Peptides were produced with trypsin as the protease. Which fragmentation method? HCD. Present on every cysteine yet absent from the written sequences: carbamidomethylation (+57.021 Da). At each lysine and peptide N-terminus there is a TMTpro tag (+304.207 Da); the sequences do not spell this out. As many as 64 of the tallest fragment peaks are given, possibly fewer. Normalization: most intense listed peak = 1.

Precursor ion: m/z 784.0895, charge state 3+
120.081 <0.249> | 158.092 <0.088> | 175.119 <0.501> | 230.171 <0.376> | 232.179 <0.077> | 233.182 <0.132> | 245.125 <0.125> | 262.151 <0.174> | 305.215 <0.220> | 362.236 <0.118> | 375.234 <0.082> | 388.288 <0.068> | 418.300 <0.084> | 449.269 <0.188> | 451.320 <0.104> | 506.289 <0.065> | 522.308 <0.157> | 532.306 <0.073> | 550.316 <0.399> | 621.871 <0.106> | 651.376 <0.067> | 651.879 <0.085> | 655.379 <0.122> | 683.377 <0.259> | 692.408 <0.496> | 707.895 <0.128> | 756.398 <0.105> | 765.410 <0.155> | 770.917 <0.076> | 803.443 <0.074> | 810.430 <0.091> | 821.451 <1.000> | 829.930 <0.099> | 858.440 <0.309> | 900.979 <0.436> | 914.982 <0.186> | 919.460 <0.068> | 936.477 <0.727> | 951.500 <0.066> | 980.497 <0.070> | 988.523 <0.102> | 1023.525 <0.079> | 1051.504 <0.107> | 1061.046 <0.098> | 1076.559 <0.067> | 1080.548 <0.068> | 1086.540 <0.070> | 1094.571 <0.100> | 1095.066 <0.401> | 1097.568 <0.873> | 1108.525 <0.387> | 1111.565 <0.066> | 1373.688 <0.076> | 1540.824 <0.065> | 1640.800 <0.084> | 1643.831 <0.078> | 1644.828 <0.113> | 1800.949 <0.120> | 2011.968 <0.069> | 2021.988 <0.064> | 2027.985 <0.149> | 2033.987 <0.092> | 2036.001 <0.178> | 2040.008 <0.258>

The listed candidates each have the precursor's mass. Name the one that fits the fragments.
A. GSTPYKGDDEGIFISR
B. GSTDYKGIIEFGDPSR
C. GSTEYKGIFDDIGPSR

Result: A, GSTPYKGDDEGIFISR. Matched b and y ions: 25 for A, 8 for B and 9 for C.

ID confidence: high
Marked peaks: immonium F = 120.081, y1-NH3 = 158.092, y1 = 175.119, y2-NH3 = 245.125, y2 = 262.151, intact tag = 305.215, b1 = 362.236, y3 = 375.234, b2 = 449.269, y4 = 522.308, b3-H2O = 532.306, b3 = 550.316, b6²⁺ = 621.871, y6 = 692.408, b8²⁺ = 707.895, b9-H2O²⁺ = 756.398, b9²⁺ = 765.410, y11²⁺ = 770.917, y7-H2O = 803.443, b5 = 810.430, y7 = 821.451, b10²⁺ = 829.930, b11²⁺ = 858.440, y13²⁺ = 900.979, b12²⁺ = 914.982, y8-NH3 = 919.460, y8 = 936.477, y14²⁺ = 951.500, int(PYKGDD) = 980.497, b13²⁺ = 988.523, y9 = 1051.504, y10 = 1108.525, y11 = 1540.824, y13 = 1800.949